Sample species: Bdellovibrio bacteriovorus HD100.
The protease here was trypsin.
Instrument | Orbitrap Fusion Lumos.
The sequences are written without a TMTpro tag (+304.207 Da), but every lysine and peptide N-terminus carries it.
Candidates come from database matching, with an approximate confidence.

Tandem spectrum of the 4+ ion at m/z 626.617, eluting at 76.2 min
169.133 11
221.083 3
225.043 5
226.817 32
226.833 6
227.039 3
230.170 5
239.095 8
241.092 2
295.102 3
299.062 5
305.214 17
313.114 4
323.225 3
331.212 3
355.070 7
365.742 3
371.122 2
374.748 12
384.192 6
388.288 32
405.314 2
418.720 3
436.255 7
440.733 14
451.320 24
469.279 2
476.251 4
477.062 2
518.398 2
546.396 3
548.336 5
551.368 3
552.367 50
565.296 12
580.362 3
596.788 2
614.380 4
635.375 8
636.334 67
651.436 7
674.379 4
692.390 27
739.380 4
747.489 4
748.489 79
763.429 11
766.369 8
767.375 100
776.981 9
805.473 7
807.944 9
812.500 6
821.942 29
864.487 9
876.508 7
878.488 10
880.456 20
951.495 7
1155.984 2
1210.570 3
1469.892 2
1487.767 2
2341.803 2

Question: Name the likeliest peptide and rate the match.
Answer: MEAMLAGSDKIPVTK (confident, 99%)

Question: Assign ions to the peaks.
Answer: tag ion 305.214; y4-H2O^2 365.742; y4^2 374.748; b1 436.255; y1 451.320; internal KI-CO 518.398; internal KI 546.396; internal DK 548.336; y2 552.367; b2 565.296; b3 636.334; y3 651.436; internal GSDK 692.390; a4 739.380; y4 748.489; b4 767.375; y9^2 776.981; y10^2 812.500; b10^2 821.942; b11^2 878.488; b5 880.456; b6 951.495; b9 1210.570

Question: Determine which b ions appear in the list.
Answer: b1, b2, b3, b4, b5, b6, b9, b10 and b11.

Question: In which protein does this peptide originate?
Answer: DUF3617 domain-containing protein (Bd2314, Q6MKR9), residues 61 to 75.

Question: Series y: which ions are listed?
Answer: y1, y2, y3, y4, y9 and y10.